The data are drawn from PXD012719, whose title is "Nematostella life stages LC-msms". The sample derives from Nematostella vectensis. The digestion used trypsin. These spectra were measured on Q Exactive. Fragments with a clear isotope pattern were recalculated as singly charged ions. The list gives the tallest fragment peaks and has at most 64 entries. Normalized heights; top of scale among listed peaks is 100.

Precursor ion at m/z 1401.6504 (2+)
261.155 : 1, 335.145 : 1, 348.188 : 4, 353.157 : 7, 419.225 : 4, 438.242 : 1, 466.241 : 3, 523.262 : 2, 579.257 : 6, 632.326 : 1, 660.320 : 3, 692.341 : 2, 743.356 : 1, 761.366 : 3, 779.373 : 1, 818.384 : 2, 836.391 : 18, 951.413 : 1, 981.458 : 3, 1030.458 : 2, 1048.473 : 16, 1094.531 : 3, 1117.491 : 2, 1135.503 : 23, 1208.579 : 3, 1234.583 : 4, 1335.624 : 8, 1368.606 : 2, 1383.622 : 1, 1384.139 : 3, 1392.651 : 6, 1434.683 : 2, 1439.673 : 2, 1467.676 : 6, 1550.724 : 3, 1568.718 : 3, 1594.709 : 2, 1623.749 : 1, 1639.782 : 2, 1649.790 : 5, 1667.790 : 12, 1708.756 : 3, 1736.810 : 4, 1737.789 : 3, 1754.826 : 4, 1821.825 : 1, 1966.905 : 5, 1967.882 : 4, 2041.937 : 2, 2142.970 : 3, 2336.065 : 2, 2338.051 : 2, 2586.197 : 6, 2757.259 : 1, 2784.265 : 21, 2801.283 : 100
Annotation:
* 261.155 = y3
* 335.145 = b3-H2O
* 348.188 = y4
* 353.157 = b3
* 419.225 = y5
* 438.242 = a4
* 466.241 = b4
* 523.262 = b5
* 579.257 = y6
* 632.326 = a6
* 660.320 = b6
* 692.341 = y7
* 743.356 = b7-H2O
* 761.366 = b7
* 779.373 = y8
* 818.384 = b8
* 836.391 = y9
* 951.413 = y10
* 981.458 = b9
* 1030.458 = y11-H2O
* 1048.473 = y11
* 1094.531 = b10
* 1117.491 = y12-H2O
* 1135.503 = y12
* 1208.579 = b11
* 1234.583 = y13
* 1335.624 = y14
* 1368.606 = b12
* 1392.651 = parent-H2O++
* 1434.683 = y15
* 1467.676 = b13
* 1550.724 = b14-H2O
* 1568.718 = b14
* 1594.709 = y16
* 1649.790 = b15-H2O
* 1667.790 = b15
* 1708.756 = y17
* 1736.810 = b16-H2O
* 1737.789 = b16-NH3
* 1754.826 = b16
* 1821.825 = y18
* 1966.905 = b18
* 1967.882 = y19-NH3
* 2041.937 = y20
* 2142.970 = y21
Putative IDs: {"TNHIGHTGYLNC[Carbamidomethyl]VTVSPDGSLC[Carbamidomethyl]ASGGK": "99%"}
PTMs: carbamidomethylation on C12 and carbamidomethylation on C22; Formula: C116H184N36O41S2; Matched intensity: 58%; Bond coverage: 22 of 26; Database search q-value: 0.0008; Protein match: Small ribosomal subunit protein RACK1 (NEMVEDRAFT_v1g167953, A7S9A5); Residues: 186-212; Organism: Nematostella vectensis